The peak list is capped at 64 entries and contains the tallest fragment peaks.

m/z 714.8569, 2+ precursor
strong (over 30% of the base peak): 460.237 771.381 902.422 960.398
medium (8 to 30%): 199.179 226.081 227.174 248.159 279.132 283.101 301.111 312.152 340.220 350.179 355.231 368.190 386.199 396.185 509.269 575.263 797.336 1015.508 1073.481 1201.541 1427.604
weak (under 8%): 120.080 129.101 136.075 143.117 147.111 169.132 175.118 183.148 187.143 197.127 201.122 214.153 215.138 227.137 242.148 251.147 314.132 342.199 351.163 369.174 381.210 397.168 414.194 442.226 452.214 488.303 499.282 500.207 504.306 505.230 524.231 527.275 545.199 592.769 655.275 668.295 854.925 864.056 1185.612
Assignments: 147.11 [y(1)] | 248.16 [y(2)] | 460.24 [y(4)] | 575.26 [y(5)] | 771.38 [y(7)] | 386.20 [y(7)(2+)] | 902.42 [y(8)] | 1015.51 [y(9)] | 1185.61 [y(11)] | 301.11 [b(3)] | 414.19 [b(4)] | 527.28 [b(5)] | 129.10 [y(1)-H2O] | 442.23 [y(4)-H2O] | 226.08 [b(2)-H2O] | 283.10 [b(3)-H2O] | 396.19 [b(4)-H2O] | 397.17 [b(4)-NH3] | 509.27 [b(5)-H2O] | 499.28 [a(5)] | 169.13 [int PV-CO] | 197.13 [int PV] | 199.18 [int LL-CO] | 227.17 [int LL] | 312.15 [int PVD] | 314.13 [int PDT] | 524.23 [int PVDPD]
Best match: ENGLLMPVDPDTK [very high, 99%]
Formula: C61H101N15O22S
Calculated mass: 1427.6966 Da
Bonds covered: 9 of 12

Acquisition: Taxon: Arabidopsis thaliana. The sample: strain: Col-0; extract: anti-YFP co-immunoprecipitate. The enzyme used for digestion was trypsin. Spectrometer: Q Exactive. Note that fragments of known charge are reported as if singly charged.